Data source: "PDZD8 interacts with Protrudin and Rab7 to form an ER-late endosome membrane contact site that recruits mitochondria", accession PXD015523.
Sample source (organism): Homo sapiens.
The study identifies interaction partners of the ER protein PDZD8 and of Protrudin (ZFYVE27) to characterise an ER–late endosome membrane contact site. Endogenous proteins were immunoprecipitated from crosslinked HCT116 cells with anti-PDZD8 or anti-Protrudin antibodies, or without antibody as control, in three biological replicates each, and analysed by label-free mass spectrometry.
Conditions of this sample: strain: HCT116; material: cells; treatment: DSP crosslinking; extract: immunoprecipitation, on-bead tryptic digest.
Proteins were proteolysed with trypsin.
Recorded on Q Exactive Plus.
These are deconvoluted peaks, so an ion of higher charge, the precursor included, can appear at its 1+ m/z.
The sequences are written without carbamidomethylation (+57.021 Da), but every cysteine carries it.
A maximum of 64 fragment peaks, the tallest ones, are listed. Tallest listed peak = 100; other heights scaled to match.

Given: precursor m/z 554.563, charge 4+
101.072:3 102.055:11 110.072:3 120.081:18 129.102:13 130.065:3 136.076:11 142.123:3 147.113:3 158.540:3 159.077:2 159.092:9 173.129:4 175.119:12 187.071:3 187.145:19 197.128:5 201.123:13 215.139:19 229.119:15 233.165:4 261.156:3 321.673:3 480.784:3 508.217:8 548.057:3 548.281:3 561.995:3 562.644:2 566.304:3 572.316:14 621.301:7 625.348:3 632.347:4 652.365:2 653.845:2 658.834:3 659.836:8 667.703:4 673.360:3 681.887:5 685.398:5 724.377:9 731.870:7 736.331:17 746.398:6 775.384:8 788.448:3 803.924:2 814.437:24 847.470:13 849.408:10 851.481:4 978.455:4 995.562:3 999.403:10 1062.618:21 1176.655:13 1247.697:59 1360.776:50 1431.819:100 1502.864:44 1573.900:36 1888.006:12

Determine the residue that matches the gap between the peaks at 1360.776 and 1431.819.
For a gap of 71.043, the match is alanine (A), with residue mass 71.037.

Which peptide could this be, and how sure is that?
1. ITLGEQAAALANPHDRVVALR	firm, 99%

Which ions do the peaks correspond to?
1431.82 [y13], 1247.70 [y11], 1360.78 [y12], 1502.86 [y14], 1573.90 [y15], 1062.62 [y9], 215.14 [b2], 187.15 [a2], 1176.66 [y10], 1888.01 [y18], 175.12 [y1], 102.06 [immonium E], 197.13 [b2-H2O], 851.48 [y16²⁺], 667.70 [y19³⁺], 187.07 [int. GE], 101.07 [immonium Q], 110.07 [immonium H], 159.08 [int. GE-CO]

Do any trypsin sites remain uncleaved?
1, located after R16.

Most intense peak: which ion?
m/z: 1431.819 | Ion: y13 | Description: the last 13 residues (ALANPHDRVVALR), charge 1+

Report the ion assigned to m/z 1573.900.
m/z 1573.900 is due to y15, that is, the last 15 residues (AAALANPHDRVVALR), charge 1+.

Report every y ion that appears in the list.
y1, y9, y10, y11, y12, y13, y14, y15, y16, y18 and y19.